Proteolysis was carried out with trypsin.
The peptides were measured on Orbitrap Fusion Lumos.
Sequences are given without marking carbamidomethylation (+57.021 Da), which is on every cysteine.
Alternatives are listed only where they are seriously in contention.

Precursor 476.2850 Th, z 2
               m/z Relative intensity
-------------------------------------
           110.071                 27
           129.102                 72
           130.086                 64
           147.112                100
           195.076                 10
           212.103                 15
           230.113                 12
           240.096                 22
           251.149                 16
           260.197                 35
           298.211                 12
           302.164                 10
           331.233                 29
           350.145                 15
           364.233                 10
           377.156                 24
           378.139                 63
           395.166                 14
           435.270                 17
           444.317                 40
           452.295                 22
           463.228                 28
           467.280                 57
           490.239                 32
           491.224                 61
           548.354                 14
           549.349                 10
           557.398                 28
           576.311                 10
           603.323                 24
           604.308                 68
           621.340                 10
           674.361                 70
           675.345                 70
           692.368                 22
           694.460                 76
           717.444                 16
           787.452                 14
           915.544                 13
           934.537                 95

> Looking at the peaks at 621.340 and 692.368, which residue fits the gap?
It works out to 71.028, which fits alanine (A) (residue mass 71.037).

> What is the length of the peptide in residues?
A total of 8 residues.

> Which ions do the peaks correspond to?
Imm-H at 110.071; y1-H2O at 129.102; y1-NH3 at 130.086; y1 at 147.112; a2 at 230.113; b2-H2O at 240.096; internal-HL at 251.149; y2 at 260.197; internal-LLA at 298.211; b5-H2O²⁺ at 302.164; y3 at 331.233; internal-HLL at 364.233; b3-H2O at 377.156; b3-NH3 at 378.139; b3 at 395.166; internal-HLLA at 435.270; y4 at 444.317; precursor-H2O²⁺ at 467.280; b4-H2O at 490.239; b4-NH3 at 491.224; y5 at 557.398; b5-H2O at 603.323; b5-NH3 at 604.308; b5 at 621.340; b6-H2O at 674.361; b6-NH3 at 675.345; b6 at 692.368; y6 at 694.460

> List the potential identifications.
1) QEHLLALK, 99%

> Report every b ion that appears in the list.
b3, b5 and b6.